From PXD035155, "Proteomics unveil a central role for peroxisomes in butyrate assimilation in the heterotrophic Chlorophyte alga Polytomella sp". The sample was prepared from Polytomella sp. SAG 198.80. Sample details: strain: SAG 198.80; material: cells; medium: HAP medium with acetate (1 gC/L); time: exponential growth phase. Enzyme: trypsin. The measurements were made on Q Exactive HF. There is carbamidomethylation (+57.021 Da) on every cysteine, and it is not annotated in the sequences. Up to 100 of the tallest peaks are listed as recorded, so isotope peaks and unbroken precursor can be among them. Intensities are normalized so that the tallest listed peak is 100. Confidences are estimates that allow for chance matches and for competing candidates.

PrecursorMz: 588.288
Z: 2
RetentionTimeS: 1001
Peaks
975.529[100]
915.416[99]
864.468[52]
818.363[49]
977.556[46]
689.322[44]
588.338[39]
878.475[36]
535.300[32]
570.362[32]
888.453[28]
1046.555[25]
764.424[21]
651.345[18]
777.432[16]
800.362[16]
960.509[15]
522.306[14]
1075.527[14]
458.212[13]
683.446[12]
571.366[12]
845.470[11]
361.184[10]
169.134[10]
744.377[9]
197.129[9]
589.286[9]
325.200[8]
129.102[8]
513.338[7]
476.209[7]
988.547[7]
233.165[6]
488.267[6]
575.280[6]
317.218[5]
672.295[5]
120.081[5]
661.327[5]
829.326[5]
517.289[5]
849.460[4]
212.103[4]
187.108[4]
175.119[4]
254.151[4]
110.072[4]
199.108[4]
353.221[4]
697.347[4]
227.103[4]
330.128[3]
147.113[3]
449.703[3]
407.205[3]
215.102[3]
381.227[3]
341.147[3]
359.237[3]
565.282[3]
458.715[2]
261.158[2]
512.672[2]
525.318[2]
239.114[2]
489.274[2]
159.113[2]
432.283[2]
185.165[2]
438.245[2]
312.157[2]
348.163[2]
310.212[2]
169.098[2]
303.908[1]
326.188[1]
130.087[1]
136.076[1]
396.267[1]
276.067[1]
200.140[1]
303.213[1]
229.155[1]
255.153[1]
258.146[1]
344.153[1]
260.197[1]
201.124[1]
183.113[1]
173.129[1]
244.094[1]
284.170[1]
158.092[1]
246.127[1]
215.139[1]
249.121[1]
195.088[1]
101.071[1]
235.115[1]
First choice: FLPENVDEGR
Certainty: 99%
Mods: none; Calculated monoisotopic mass: 1174.5619 Da; Share of listed intensity explained: 26%; Cleavages seen: 7 of 9; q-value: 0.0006; Residues the ladder does not order: F1-L2, E8-G9
Marked peaks: [(120.081, "imm. F"), (158.092, "y1-NH3"), (175.119, "y1"), (233.165, "a2"), (261.158, "b2"), (341.147, "int. PEN"), (344.153, "y3-NH3"), (361.184, "y3"), (449.703, "y8-NH3++"), (458.212, "y8++"), (458.715, "y8++ isotope"), (476.209, "y4"), (575.280, "y5"), (672.295, "y6-NH3"), (689.322, "y6"), (818.363, "y7"), (915.416, "y8")]
Further peaks fit a co-eluting peptide: VDDCIGPVVAK (2+, m/z 586.80): y1 147.113, b2 215.102, y3 317.218, b3 330.128, y5 513.338, y6 570.362, y7 683.446